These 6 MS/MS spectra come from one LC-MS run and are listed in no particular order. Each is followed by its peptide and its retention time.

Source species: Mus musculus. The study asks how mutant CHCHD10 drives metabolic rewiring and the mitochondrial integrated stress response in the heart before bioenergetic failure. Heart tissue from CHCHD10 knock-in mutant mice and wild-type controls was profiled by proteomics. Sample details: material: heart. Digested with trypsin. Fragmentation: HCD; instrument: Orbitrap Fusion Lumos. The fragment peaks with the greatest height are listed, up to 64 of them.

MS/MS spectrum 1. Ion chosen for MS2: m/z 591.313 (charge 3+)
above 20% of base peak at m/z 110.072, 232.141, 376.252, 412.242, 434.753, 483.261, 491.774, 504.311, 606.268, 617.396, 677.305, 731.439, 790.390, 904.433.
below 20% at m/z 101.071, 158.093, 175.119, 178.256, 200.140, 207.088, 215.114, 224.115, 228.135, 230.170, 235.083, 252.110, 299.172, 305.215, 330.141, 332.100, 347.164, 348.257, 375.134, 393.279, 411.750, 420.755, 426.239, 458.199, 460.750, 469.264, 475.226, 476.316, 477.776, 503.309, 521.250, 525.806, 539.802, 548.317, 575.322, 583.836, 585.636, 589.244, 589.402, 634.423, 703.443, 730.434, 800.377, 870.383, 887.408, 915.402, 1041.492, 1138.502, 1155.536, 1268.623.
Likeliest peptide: [TMTpro]-AQINHNIAMQN[Deamidated]GR
Probability: 0.99
Identified fragments:
y_1+	175.12
y_2+	232.14
y_3+	347.16
y_4+	475.23
y_5+	606.27
y_6+	677.31
y_7+	790.39
y_8+	904.43
y_9+	1041.49
y_9++	521.25
y_10+	1155.54
y_11+	1268.62
b_1+	376.25
b_2+	504.31
b_3+	617.40
b_4+	731.44
b_5++	434.75
b_6++	491.77
b_7++	548.32
b_8++	583.84
y_1-NH3+	158.09
y_2-NH3+	215.11
y_3-NH3+	330.14
y_4-NH3+	458.20
y_5-NH3+	589.24
y_8-NH3+	887.41
y_10-NH3+	1138.50
b_5-NH3++	426.24
b_6-NH3++	483.26
b_7-NH3++	539.80
b_8-NH3++	575.32
a_1+	348.26
a_2+	476.32
a_3+	589.40
a_4+	703.44
parent-NH3+++	585.64
internal IN-CO	200.14
internal NH-CO	224.12
internal IN	228.14
internal NH	252.11
internal NIA	299.17
internal MQN[Deamidated]	375.13
immonium Q	101.07
immonium H	110.07
intact tag	305.22
Retention time: 20.6 min

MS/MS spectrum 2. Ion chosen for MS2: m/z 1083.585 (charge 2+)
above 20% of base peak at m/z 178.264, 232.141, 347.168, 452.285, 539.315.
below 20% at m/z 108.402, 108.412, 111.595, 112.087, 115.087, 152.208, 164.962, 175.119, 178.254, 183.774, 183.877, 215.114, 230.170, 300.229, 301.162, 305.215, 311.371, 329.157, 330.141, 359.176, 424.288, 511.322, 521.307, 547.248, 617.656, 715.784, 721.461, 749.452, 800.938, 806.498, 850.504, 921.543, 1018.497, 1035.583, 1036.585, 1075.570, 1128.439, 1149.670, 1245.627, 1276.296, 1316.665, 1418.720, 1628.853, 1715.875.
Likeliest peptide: [TMTpro]-FSPLTANLMNLLAEN[Deamidated]GR
Probability: 0.99
Identified fragments:
y_1+	175.12
y_2+	232.14
y_3+	347.17
y_5+	547.25
y_9+	1018.50
y_11+	1245.63
y_12+	1316.67
b_1+	452.29
b_2+	539.32
b_4+	749.45
b_5+	850.50
b_6+	921.54
b_7+	1035.58
y_2-NH3+	215.11
y_3-H2O+	329.16
y_3-NH3+	330.14
b_2-H2O+	521.31
a_1+	424.29
a_2+	511.32
a_4+	721.46
internal NLM	359.18
immonium R-NH3	112.09
intact tag	305.22
b_7+ M+1	1036.59
Retention time: 116.0 min

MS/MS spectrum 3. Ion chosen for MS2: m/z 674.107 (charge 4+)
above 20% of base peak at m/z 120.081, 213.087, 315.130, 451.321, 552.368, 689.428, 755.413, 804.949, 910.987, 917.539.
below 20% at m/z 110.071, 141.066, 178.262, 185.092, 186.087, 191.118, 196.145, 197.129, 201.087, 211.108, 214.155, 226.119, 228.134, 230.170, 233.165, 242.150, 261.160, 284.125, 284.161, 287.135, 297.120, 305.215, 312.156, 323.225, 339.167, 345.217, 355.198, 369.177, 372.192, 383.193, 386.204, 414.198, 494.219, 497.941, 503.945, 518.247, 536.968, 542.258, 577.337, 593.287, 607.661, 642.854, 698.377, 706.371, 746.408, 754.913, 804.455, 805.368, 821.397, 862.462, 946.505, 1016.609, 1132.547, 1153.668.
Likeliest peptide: GGAEVQIFAPDVPQMHVIDHTK[TMTpro]
Probability: 0.99
Identified fragments:
y_1+	451.32
y_2+	552.37
y_3+	689.43
y_3++	345.22
y_4+	804.46
y_5+	917.54
y_6+	1016.61
y_7+	1153.67
y_7++	577.34
y_8++	642.85
y_10++	755.41
y_10+++	503.95
y_11++	804.95
y_11+++	536.97
y_12++	862.46
y_13++	910.99
y_13+++	607.66
y_14++	946.51
b_3+	186.09
b_4+	315.13
b_5+	414.20
b_6+	542.26
y_9-NH3++	698.38
y_10-H2O++	746.41
b_4-H2O+	297.12
a_4+	287.14
a_5+	386.20
internal PD-CO	185.09
internal VP	197.13
internal AE	201.09
internal PD	213.09
internal QI-CO	214.16
internal PQ	226.12
internal VQ	228.13
internal IF-CO	233.17
internal QI	242.15
internal IF	261.16
internal APD	284.13
internal PDV	312.16
internal APDV	383.19
internal PQMH	494.22
internal PQMHV	593.29
internal PQMHVI	706.37
immonium H	110.07
immonium F	120.08
intact tag	305.22
Retention time: 65.1 min

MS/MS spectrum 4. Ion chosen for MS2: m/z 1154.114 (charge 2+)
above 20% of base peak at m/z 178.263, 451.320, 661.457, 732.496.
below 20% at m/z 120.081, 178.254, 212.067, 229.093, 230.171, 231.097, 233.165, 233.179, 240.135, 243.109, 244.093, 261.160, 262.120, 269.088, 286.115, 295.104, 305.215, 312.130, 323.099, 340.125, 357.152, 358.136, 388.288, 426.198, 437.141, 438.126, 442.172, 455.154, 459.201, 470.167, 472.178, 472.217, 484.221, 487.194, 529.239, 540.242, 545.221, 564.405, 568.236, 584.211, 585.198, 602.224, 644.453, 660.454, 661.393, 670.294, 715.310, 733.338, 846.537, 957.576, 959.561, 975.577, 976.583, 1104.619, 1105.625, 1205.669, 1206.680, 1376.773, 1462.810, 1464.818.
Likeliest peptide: IFNNGADLSGITEENAPLK[TMTpro]
Probability: 0.99
Identified fragments:
y_1+	451.32
y_2+	564.41
y_3+	661.46
y_4+	732.50
y_5+	846.54
y_6+	975.58
y_7+	1104.62
y_8+	1205.67
y_11+	1462.81
b_2+	261.16
y_6-H2O+	957.58
b_4-NH3+	472.22
b_5-NH3+	529.24
b_7-NH3+	715.31
a_2+	233.17
internal NN	229.09
internal TE	231.10
internal NGA	243.11
internal EN	244.09
internal FN	262.12
internal NNG	286.12
internal NNGA	357.15
internal NGAD	358.14
immonium F	120.08
intact tag	305.22
y_6+ M+1	976.58
y_8+ M+1	1206.68
Retention time: 65.5 min

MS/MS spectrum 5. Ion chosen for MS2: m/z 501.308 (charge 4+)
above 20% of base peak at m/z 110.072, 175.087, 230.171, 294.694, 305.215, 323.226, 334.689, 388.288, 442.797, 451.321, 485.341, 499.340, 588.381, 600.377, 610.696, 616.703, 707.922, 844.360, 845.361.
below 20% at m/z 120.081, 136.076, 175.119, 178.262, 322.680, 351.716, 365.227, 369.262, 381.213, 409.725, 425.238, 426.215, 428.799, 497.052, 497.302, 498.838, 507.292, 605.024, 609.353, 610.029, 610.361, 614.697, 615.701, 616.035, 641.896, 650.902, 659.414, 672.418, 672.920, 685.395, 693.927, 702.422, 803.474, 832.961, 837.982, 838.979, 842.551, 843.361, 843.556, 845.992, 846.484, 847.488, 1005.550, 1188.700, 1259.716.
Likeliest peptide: [TMTpro]-K[TMTpro]FIW[Oxidation]TNHK[TMTpro]
Probability: 0.90
Identified fragments:
y_1+	451.32
y_2+	588.38
y_2++	294.69
y_3+	702.42
y_3++	351.72
y_4+	803.47
y_5+	1005.55
b_1++	369.26
b_2++	442.80
b_3++	499.34
b_4++	600.38
b_5++	650.90
b_6++	707.92
y_3-NH3+	685.40
b_5-H2O++	641.90
parent-NH3++++	497.05
immonium H	110.07
immonium F	120.08
intact tag	305.22
parent-NH3++++ M+1	497.30
Retention time: 43.0 min

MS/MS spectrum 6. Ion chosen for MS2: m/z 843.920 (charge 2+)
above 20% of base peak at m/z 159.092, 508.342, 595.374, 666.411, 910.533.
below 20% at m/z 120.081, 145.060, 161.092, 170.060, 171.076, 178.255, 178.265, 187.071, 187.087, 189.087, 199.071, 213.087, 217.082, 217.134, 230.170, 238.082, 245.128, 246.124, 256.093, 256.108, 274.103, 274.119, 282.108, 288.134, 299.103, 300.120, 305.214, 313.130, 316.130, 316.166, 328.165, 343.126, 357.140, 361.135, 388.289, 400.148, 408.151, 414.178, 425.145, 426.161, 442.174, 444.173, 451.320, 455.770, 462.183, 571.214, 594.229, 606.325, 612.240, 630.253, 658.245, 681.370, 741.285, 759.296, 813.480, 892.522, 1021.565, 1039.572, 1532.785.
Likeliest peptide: TSEGSWEPFASGK[TMTpro]
Probability: 0.99
Identified fragments:
y_1+	451.32
y_2+	508.34
y_3+	595.37
y_4+	666.41
y_5+	813.48
y_6+	910.53
y_6++	455.77
y_7+	1039.57
b_2+	189.09
b_5+	462.18
y_6-H2O+	892.52
y_7-H2O+	1021.57
b_2-H2O+	171.08
b_3-H2O+	300.12
b_4-H2O+	357.14
b_5-H2O+	444.17
b_6-H2O+	630.25
b_7-H2O+	759.30
a_2+	161.09
internal GS	145.06
internal EG	187.07
internal SE-H2O	199.07
internal SE	217.08
internal PF-CO	217.13
internal PF	245.13
internal SW-CO	246.12
internal SEG-H2O	256.09
internal SW-H2O	256.11
internal SEG	274.10
internal SW	274.12
internal WE-CO	288.13
internal WE	316.13
internal PFA	316.17
internal SEGS	361.14
immonium F	120.08
immonium W	159.09
intact tag	305.21
Retention time: 53.3 min